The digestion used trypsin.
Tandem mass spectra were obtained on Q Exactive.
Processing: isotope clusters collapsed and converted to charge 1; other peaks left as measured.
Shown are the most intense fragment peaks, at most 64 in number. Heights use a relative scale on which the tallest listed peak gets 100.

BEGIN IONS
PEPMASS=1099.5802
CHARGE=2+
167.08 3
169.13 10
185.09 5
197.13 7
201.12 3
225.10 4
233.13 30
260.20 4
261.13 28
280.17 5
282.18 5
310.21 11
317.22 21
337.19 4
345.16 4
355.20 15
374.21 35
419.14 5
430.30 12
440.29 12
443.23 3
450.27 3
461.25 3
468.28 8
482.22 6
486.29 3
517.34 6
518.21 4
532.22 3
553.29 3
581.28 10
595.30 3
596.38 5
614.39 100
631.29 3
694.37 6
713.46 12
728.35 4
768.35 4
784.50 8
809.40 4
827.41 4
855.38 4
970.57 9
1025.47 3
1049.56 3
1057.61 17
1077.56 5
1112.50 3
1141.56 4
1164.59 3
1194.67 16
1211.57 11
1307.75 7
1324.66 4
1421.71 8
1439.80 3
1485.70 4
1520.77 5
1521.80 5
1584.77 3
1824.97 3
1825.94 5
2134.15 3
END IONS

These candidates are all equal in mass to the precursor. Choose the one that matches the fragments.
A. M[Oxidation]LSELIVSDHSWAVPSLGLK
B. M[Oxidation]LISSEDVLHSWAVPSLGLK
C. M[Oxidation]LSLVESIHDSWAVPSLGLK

Which one? B, M[Oxidation]LISSEDVLHSWAVPSLGLK. Per candidate, the matched b and y ions number 14 for A, 18 for B and 14 for C.

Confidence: 99%
Identified fragments: y2 at 260.20 | y3 at 317.22 | y4 at 430.30 | y5 at 517.34 | y6 at 614.39 | y7 at 713.46 | y8 at 784.50 | y9 at 970.57 | y10 at 1057.61 | y11 at 1194.67 | y12 at 1307.75 | y17 at 1824.97 | b2 at 261.13 | b3 at 374.21 | b4 at 461.25 | b10 at 1141.56 | b13 at 1485.70 | b14 at 1584.77 | y6-H2O at 596.38 | b2-CH4SO at 197.13 | b3-CH4SO at 310.21 | b7-CH4SO at 728.35 | b8-CH4SO at 827.41 | b10-CH4SO at 1077.56 | b11-CH4SO at 1164.59 | b13-CH4SO at 1421.71 | b14-CH4SO at 1520.77 | a2 at 233.13 | internal PS-H2O at 167.08 | internal PS at 185.09 | internal IS at 201.12 | internal HS at 225.10 | internal SWA at 345.16 | internal AVPS at 355.20 | internal SSED at 419.14 | internal PSLGL at 468.28 | internal HSWA at 482.22